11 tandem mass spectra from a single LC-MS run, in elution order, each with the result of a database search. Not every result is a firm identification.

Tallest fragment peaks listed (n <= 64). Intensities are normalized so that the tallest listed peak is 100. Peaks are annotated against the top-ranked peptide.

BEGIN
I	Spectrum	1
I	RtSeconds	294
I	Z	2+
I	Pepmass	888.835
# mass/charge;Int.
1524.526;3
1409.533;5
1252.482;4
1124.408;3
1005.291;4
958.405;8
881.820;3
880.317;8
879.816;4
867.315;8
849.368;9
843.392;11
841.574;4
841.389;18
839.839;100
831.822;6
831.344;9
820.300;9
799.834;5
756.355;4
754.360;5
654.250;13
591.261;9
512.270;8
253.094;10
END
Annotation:
mz,ion
253.094,b2+
654.250,b6+
754.360,y7+
820.300,y15++
839.839,p-H3PO4++
841.389,y8+
879.816,p-H2O++
880.317,p-NH3++
1005.291,b9-H2O+
1409.533,y13+
Leading candidate: HDDGTQS(ph)DSENAGAHR
Certainty: fairly confident, 85%
Next best: something unlisted [doubtful, 15%]
Modified residues: phosphorylation on S7 | Theoretical neutral mass: 1775.6496 Da | Matched intensity: 65% | Source protein: Centrosomal protein of 170 kDa (CEP170, Q5SW79) | Position in protein: 373-388

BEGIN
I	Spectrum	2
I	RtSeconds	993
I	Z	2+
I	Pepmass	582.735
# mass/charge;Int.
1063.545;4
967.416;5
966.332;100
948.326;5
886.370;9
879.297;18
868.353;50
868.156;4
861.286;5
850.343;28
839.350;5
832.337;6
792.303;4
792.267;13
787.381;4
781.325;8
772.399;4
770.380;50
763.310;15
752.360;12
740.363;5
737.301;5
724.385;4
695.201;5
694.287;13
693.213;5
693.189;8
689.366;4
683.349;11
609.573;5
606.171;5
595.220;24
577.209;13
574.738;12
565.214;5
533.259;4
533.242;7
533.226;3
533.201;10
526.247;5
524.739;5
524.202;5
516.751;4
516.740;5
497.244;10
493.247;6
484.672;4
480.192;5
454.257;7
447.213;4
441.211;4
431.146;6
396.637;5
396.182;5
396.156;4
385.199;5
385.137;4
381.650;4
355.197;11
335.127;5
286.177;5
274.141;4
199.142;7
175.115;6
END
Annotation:
mz,ion
199.142,b2+
274.141,internal VSS
286.177,b3+
355.197,b4-H2O+
396.637,y6++
431.146,y7-H2O++
524.202,y9-H2O++
533.201,y9++
595.220,y5-H3PO4+
606.171,y4+
693.189,y5+
694.287,y6-H3PO4+
781.325,y7-H3PO4+
792.267,y6+
861.286,y7-H2O+
868.353,y8-H3PO4+
879.297,y7+
948.326,y8-H2O+
966.332,y8+
967.416,y9-H3PO4+
Leading candidate: VVSSVSS(ph)S(ph)PR
Certainty: leaning, 75%
Next best: VVSSVS(ph)SS(ph)PR [doubtful, 15%]; VVSSVS(ph)S(ph)SPR [doubtful, 5%]
Positional isomers that this scan does not fully resolve.
Source protein: Lysine-specific demethylase 5A (KDM5A, P29375) | Position in protein: 1324-1333

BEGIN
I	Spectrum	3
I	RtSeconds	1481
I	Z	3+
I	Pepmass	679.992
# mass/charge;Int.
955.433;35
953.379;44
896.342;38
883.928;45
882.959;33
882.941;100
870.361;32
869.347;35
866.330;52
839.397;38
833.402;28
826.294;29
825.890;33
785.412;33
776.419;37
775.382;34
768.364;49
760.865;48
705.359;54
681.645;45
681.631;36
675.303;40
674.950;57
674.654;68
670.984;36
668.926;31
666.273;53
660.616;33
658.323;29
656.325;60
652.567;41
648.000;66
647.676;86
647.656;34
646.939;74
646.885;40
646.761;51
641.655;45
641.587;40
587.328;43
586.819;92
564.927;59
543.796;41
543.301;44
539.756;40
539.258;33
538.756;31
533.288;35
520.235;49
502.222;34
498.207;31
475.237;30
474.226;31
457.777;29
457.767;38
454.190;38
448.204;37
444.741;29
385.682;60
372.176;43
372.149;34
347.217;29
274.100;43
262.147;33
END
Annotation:
mz,ion
347.217,b6++
543.301,b10++
586.819,b11++
768.364,y7-H3PO4+
866.330,y7+
953.379,y8+
955.433,y17++
Leading candidate: KPEKPLFSSASPQDSS(ph)PR
Certainty: doubtful, 30%
Next best: KPEKPLFSSASPQDS(ph)SPR [doubtful, 30%]; something unlisted [tentative, 40%]
Positional isomers that this scan does not fully resolve.

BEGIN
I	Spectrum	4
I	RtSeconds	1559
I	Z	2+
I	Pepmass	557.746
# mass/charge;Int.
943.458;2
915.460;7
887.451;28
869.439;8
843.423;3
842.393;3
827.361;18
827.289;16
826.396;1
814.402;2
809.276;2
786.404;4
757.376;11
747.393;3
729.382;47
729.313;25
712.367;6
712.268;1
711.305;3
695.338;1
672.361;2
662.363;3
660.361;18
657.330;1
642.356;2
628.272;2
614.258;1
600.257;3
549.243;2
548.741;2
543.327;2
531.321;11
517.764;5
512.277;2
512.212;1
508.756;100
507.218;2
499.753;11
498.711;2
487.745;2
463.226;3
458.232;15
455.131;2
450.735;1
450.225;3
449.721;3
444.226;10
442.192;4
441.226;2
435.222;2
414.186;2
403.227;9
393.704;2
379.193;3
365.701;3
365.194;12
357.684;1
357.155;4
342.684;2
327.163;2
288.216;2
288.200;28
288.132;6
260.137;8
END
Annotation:
mz,ion
260.137,a2+
288.132,b2+
288.200,y2+
357.155,b3-H3PO4+
365.194,y6-H3PO4++
403.227,y3+
414.186,y6++
455.131,b3+
458.232,y7-H3PO4++
498.711,y7-NH3++
507.218,y7++
508.756,p-H3PO4++
531.321,y4+
548.741,p-H2O++
549.243,p-H2O++ M+1
642.356,y5-H2O+
660.361,y5+
712.268,b5+
729.313,b6-H3PO4+
729.382,y6-H3PO4+
809.276,b6-H2O+
827.289,b6+
827.361,y6+
842.393,b7-H3PO4+
915.460,y7-H3PO4+
Leading candidate: TWS(ph)EKDLR
Certainty: confident, 99%
Modified residues: phosphorylation on S3 | Theoretical neutral mass: 1113.4856 Da | Matched intensity: 70% | Source protein: CUGBP Elav-like family member 1 (CELF1, Q92879) | Position in protein: 26-33

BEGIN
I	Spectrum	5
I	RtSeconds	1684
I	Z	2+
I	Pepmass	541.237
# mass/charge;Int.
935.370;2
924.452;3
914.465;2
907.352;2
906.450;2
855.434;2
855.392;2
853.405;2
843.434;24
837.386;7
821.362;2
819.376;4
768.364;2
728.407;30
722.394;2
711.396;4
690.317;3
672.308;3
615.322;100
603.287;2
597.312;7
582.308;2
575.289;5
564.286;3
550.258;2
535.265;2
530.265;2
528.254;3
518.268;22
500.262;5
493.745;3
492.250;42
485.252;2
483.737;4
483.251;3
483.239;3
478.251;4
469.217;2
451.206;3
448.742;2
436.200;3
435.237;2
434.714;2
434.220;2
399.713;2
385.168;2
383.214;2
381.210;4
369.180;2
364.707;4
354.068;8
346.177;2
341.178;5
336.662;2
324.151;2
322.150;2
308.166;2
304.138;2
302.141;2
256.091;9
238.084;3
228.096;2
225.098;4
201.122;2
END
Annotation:
mz,ion
225.098,internal HS
256.091,b3-H3PO4+
304.138,internal PHS-H2O
308.166,y5++
322.150,internal PHS
354.068,b3+
364.707,y6++
369.180,b4-H3PO4+
381.210,y3+
435.237,internal LPHS
469.217,internal PHSF
492.250,p-H3PO4++
500.262,y4-H2O+
518.268,y4+
597.312,y5-H2O+
603.287,b6-H3PO4+
615.322,y5+
690.317,b7-H3PO4+
728.407,y6+
837.386,b8-H3PO4+
843.434,y7+
914.465,y8+
935.370,b8+
Leading candidate: S(ph)ADLPHSFK
Certainty: confident, 99%
Modified residues: phosphorylation on S1 | Theoretical neutral mass: 1080.4641 Da | Matched intensity: 73% | Source protein: FYVE, RhoGEF and PH domain-containing protein 4 (FGD4, Q96M96) | Position in protein: 702-710

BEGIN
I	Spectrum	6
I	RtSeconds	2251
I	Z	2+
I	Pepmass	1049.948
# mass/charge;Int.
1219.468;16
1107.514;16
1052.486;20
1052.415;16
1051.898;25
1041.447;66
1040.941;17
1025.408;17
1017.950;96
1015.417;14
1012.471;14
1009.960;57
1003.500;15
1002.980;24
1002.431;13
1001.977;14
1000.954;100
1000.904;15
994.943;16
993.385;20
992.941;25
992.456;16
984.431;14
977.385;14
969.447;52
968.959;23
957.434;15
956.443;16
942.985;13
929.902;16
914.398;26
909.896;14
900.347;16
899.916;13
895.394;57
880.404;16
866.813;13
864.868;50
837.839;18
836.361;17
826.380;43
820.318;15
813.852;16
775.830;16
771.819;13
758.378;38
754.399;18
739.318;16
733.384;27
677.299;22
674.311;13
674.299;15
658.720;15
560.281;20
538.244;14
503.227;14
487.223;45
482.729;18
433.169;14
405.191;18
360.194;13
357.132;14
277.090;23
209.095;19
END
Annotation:
mz,ion
487.223,b4+
733.384,y6+
820.318,b14++
826.380,b8+
895.394,b9-H3PO4+
992.456,b10-H3PO4+
993.385,b9+
1000.954,p-H3PO4++
1017.950,p-CH4SO++
1040.941,p-H2O++
1041.447,p-NH3++
1219.468,b11+
Leading candidate: DNTRPGANS(ph)PEM(ox)WSEAIK
Certainty: fairly confident, 90%
Modified residues: phosphorylation on S9 and oxidation on M12 | Theoretical neutral mass: 2097.8827 Da | Matched intensity: 34% | Source protein: ATP-dependent RNA helicase DDX1 (DDX1, Q92499) | Position in protein: 473-490

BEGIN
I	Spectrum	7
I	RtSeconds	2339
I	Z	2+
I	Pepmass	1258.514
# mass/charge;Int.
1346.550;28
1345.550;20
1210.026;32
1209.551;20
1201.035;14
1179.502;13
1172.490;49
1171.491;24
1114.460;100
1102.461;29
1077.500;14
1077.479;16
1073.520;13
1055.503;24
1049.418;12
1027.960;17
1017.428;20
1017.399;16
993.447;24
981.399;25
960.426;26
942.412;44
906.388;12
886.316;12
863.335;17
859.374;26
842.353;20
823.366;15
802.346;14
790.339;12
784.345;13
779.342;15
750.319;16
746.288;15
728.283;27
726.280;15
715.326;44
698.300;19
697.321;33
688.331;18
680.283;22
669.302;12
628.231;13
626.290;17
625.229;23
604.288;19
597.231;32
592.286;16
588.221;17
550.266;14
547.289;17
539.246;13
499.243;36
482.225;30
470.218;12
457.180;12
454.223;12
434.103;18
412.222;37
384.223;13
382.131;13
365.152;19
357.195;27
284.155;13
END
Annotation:
mz,ion
284.155,b3-H3PO4+
365.152,y3+
382.131,b3+
412.222,b4-H3PO4+
499.243,b5-H3PO4+
597.231,b5+
625.229,y5+
715.326,b7-H3PO4+
726.280,y6+
802.346,b8-H3PO4+
859.374,b9-H3PO4+
863.335,y7+
960.426,y19++
1017.399,y9+
1073.520,b11-H3PO4+
1102.461,y22-H3PO4++
1114.460,y10+
1171.491,b11+
1209.551,p-H3PO4++
1345.550,b13+
1346.550,b13+ M+1
Leading candidate: TLS(ph)QSSESGTLSSGPPGHTMEVSC(cam)
Certainty: tentative, 60%
Next best: T(ph)LSQSSESGTLSSGPPGHTMEVSC(cam) [doubtful, 25%]; TLSQSSES(ph)GTLSSGPPGHTMEVSC(cam) [doubtful, 5%]
Positional isomers that this scan does not fully resolve.
Source protein: Protein NDRG2 (NDRG2, Q9UN36) | Position in protein: 348-371

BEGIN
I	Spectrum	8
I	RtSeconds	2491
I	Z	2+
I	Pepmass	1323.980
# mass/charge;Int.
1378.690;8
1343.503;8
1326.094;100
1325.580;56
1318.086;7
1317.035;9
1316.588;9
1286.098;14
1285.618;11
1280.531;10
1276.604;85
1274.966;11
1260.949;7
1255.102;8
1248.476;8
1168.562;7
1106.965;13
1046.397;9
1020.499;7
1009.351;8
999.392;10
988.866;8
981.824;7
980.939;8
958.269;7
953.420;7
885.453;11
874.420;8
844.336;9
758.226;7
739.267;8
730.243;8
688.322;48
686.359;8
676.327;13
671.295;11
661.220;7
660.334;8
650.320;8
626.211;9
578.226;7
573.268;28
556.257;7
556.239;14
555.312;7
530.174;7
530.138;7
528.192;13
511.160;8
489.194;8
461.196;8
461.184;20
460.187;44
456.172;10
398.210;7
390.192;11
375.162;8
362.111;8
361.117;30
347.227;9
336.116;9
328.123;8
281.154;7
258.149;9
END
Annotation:
mz,ion
258.149,y2-NH3+
361.117,b3+
390.192,y3+
460.187,b4+
556.239,b5-NH3+
573.268,b5+
676.327,y6+
686.359,b6+
988.866,y18-H3PO4++
1274.966,p-H3PO4++
Leading candidate: DNMVLIDSDDES(ph)DS(ph)GM(ox)ASQADQK
Certainty: tentative, 45%
Next best: DNMVLIDS(ph)DDESDS(ph)GM(ox)ASQADQK [doubtful, 15%]; DNMVLIDS(ph)DDES(ph)DSGM(ox)ASQADQK [doubtful, 15%]; DNMVLIDSDDES(ph)DSGM(ox)AS(ph)QADQK [doubtful, 5%]; something unlisted [doubtful, 20%]
Positional isomers that this scan does not fully resolve.
Source protein: Anaphase-promoting complex subunit 2 (ANAPC2, Q9UJX6) | Position in protein: 725-747

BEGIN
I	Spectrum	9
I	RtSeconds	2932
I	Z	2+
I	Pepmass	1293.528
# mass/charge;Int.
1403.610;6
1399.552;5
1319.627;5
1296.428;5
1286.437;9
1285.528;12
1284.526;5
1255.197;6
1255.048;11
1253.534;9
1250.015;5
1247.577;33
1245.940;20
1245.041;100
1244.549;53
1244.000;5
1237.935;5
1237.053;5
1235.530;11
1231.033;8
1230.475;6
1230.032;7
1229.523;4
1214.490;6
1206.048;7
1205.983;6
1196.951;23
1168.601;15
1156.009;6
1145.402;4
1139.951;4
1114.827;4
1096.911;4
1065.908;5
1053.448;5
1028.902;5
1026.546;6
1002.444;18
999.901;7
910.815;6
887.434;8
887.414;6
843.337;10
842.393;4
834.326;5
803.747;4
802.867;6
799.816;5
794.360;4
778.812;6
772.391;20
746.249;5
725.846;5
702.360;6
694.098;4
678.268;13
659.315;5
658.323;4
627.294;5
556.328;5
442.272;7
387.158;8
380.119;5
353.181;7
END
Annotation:
mz,ion
442.272,y4+
556.328,y5+
658.323,b6+
772.391,y7+
834.326,y14-NH3++
887.414,y8+
1002.444,y9+
1229.523,y21-NH3++
1230.032,y21-NH3++ M+1
1244.549,p-H3PO4++
1245.041,p-H3PO4++ M+1
1284.526,p-H2O++
1399.552,y12+
1403.610,b12+
Leading candidate: (pyro)-QFSIQAEDEREST(ph)DDESNPLGR
Certainty: tentative, 60%
Next best: (pyro)-QFS(ph)IQAEDERESTDDESNPLGR [doubtful, 15%]; (pyro)-QFSIQAEDERES(ph)TDDESNPLGR [doubtful, 15%]
Positional isomers that this scan does not fully resolve.
Source protein: E3 ubiquitin-protein ligase TRIP12 (TRIP12, Q14669) | Position in protein: 1365-1386

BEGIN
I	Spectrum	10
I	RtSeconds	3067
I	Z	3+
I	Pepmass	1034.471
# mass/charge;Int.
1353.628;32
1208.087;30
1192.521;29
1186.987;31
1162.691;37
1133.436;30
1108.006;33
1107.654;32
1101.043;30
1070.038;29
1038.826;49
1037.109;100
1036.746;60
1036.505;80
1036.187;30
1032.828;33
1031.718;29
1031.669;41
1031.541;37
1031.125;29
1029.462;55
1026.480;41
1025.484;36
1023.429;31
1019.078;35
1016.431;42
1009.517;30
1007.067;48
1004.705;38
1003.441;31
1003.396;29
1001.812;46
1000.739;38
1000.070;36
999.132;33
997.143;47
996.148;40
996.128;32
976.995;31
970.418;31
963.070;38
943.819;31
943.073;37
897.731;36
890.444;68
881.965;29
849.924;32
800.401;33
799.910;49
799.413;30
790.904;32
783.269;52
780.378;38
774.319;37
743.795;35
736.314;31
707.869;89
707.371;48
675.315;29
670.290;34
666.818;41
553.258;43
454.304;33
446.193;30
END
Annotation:
mz,ion
553.258,b5+
707.371,y13++
743.795,b14-H2O++
790.904,y15-NH3++
799.413,y15++
799.910,y15++ M+1
849.924,y16++
976.995,y19-NH3++
1001.812,p-H3PO4+++
1192.521,b23++
Leading candidate: (pyro)-QEKPSS(ph)PSPMPSSTPSPSLNLGNTEEAIR
Certainty: doubtful, 30%
Next best: (pyro)-QEKPSSPS(ph)PMPSSTPSPSLNLGNTEEAIR [doubtful, 25%]; something unlisted [tentative, 45%]
Positional isomers that this scan does not fully resolve.

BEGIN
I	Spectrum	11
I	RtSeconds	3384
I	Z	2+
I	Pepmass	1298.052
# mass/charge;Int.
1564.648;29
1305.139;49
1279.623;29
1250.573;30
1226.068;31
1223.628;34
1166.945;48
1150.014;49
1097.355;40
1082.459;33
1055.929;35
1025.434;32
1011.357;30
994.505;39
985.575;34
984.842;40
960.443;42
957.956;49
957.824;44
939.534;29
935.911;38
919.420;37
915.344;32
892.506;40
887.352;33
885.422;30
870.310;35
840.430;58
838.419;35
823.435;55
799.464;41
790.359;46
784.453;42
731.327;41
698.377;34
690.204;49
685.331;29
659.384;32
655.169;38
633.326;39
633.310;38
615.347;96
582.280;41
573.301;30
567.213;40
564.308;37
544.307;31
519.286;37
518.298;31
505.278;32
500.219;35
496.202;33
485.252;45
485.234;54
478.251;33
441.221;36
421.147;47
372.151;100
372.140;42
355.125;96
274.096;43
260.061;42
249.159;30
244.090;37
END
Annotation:
mz,ion
244.090,b2+
355.125,b3-NH3+
372.151,b3+
485.234,b4+
567.213,y4-NH3+
582.280,b5+
823.435,b7+
915.344,y7+
1055.929,y17++
Leading candidate: NEQLPLQYLADVDT(ph)SDEES(ph)IR
Certainty: doubtful, 35%
Next best: NEQLPLQYLADVDT(ph)S(ph)DEESIR [doubtful, 20%]; NEQLPLQY(ph)LADVDTSDEES(ph)IR [doubtful, 15%]; NEQLPLQY(ph)LADVDTS(ph)DEESIR [doubtful, 10%]; something unlisted [doubtful, 20%]
Positional isomers that this scan does not fully resolve.

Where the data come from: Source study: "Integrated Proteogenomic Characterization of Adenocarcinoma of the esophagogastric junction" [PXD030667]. Species sampled: Homo sapiens. Proteogenomic study of adenocarcinoma of the esophagogastric junction (AEG), profiling the proteome and phosphoproteome of tumor tissues and paired normal adjacent tissues from 103 untreated patients. Tumor versus normal differences and proteomic subtypes of tumors were examined. Tissue ground in liquid nitrogen, Triton X-100 lysis, TCA precipitation, trypsin digestion; IMAC phosphopeptide enrichment for phosphoproteome; nanoElute nanoLC on 25 cm C18 column, timsTOF Pro in PASEF mode. Proteins were subjected to digestion with trypsin.